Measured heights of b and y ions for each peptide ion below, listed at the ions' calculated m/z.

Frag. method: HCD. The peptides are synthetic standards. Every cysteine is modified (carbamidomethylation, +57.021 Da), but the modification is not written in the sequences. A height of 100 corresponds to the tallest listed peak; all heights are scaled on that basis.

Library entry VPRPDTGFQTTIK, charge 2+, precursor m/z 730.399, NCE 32
147.113 100 y1
260.197 57 y2
353.230 33 b3
361.245 33 y3
435.727 10 b8^2
462.292 33 y4
499.756 62 b9^2
550.280 14 b10^2
565.309 62 b5
600.804 19 b11^2
632.338 14 y11^2
680.865 19 y12^2
723.378 29 b7
794.441 5 y7
870.447 71 b8
895.488 33 y8
998.505 62 b9
1099.553 29 b10
1107.568 33 y10
1200.601 81 b11
1313.685 29 b12

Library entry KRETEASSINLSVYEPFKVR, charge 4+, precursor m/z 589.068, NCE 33
175.119 69 y1
258.150 2 b4^2
274.187 10 y2
322.672 4 b5^2
323.705 33 y5^2
358.190 8 b6^2
388.227 4 y6^2
401.706 12 b7^2
402.282 12 y3
414.246 4 b3
445.222 27 b8^2
469.758 19 y7^2
501.764 15 b9^2
515.294 4 b4
519.293 15 y8^2
549.351 8 y4
558.786 31 b10^2
562.809 50 y9^2
615.328 15 b11^2
619.351 23 y10^2
644.336 17 b5
646.404 100 y5
651.330 4 b17^3
658.844 12 b12^2
676.372 31 y11^2
690.357 4 y18^3
708.378 6 b13^2
715.373 17 b6
732.914 8 y12^2
742.390 8 y19^3
775.446 25 y6
802.405 10 b7
819.946 15 y14^2
854.431 4 b15^2
889.437 17 b8
938.509 46 y7
1002.521 6 b9
1037.578 12 y8
1124.610 19 y9

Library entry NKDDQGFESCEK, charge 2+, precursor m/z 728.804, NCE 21
147.113 16 y1
243.145 36 b2
276.155 4 y2
358.172 28 b3
436.186 5 y3
473.199 60 b4
523.218 38 y4
601.258 20 b5
652.261 23 y5
655.751 7 b11^2
671.783 32 y11^2
805.348 13 b7
856.351 42 y7
934.390 28 b8
984.409 56 y8
1099.436 35 y9
1214.463 100 y10
1310.495 15 b11

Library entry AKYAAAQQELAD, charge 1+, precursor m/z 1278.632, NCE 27
200.139 5 b2
434.240 10 b4
505.277 21 b5
575.267 8 y5
576.314 31 b6
703.326 8 y6
704.373 43 b7
774.363 10 y7
832.431 43 b8
845.400 5 y8
916.437 8 y9
961.474 68 b9
1074.558 100 b10
1079.500 8 y10
1145.595 95 b11
1207.595 4 y11

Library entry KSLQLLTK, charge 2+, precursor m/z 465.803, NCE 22
147.113 15 y1
216.134 5 b2
248.160 16 y2
329.218 1 b3
361.245 5 y3
392.750 3 b7^2
474.329 7 y4
570.361 5 b5
602.387 7 y5
683.445 13 b6
715.471 21 y6
784.493 21 b7
802.503 100 y7

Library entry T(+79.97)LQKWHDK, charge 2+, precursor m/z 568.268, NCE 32
147.113 65 y1
262.140 67 y2
399.199 46 y3
421.219 20 y6^2
477.761 21 y7^2
585.278 83 y4
713.373 100 y5
841.432 62 y6
954.516 43 y7